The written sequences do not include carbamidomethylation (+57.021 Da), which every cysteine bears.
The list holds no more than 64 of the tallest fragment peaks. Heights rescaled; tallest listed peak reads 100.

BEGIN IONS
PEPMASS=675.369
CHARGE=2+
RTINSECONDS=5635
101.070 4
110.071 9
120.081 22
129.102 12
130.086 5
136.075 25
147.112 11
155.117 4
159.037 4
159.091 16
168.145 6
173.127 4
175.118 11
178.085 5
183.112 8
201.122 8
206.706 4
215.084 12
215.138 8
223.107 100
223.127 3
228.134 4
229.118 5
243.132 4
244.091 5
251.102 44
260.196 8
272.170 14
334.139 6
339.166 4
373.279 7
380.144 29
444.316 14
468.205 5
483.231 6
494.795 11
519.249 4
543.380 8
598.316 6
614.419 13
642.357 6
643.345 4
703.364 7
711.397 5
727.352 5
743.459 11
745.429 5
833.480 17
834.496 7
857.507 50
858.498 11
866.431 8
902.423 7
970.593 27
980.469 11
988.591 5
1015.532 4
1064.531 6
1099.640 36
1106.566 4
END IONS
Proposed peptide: SYEINEAVALLK (confident, 99%)
Share of listed intensity explained: 59% | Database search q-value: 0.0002 | Neutral mass: 1348.723 Da
Assigned peaks: y_1 +K at 147.11 | y_2 +L at 260.20 | y_3 +L at 373.28 | y_4 +A at 444.32 | y_5 +V at 543.38 | y_6 +A at 614.42 | y_7 +E at 743.46 | y_8 +N at 857.51 | y_9 +I at 970.59 | y_10 +E at 1099.64 | b_2 +SY at 251.10 | b_3 +E at 380.14 | y_1-H2O at 129.10 | y_1-NH3 at 130.09 | a_2 at 223.11 | internal EI-CO at 215.14 | internal IN at 228.13 | internal EI at 243.13 | internal NE at 244.09 | imm. Y at 136.08

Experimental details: The sample: organism: Loripes orbiculatus with symbionts (Candidatus Thiodiazotropha taylori, Shewanella sp.); material: gill tissue; setting: intertidal seagrass sediment. Digest: trypsin. The fragmentation method was HCD, and the measurements were made on Q Exactive HF.